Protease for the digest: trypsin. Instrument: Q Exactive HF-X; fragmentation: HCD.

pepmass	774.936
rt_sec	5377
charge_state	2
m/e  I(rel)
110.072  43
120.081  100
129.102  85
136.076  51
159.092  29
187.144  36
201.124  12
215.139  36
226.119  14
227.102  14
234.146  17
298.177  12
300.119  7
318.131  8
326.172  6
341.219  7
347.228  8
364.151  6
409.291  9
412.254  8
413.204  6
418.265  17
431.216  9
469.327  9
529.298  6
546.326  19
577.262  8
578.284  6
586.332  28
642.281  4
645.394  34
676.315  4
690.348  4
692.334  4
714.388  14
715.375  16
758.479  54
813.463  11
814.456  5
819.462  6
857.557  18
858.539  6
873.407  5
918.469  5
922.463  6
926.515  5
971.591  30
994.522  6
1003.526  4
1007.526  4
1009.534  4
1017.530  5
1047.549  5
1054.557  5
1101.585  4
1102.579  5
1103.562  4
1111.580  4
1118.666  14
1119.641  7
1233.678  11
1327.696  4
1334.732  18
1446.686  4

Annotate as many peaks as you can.
234.146 y2 +SK; 347.228 y3 +L; 418.265 y4 +A; 546.326 y5 +Q; 645.394 y6 +V; 758.479 y7 +I; 857.557 y8 +V; 971.591 y9 +N; 1118.666 y10 +F; 1233.678 y11 +D; 1334.732 y12 +T; 215.139 b2 +LT; 431.216 b4 +TD; 578.284 b5 +F; 692.334 b6 +N; 129.102 y1-H2O; 529.298 y5-NH3; 298.177 b3-H2O; 413.204 b4-H2O; 187.144 a2; 201.124 int. LS; 300.119 int. TTD-H2O; 318.131 int. TTD; 341.219 int. IVQ; 364.151 int. TDF; 412.254 int. IVQA; 120.081 imm(F)

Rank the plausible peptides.
LTTDFNVIVQALSK
Conf.: 99%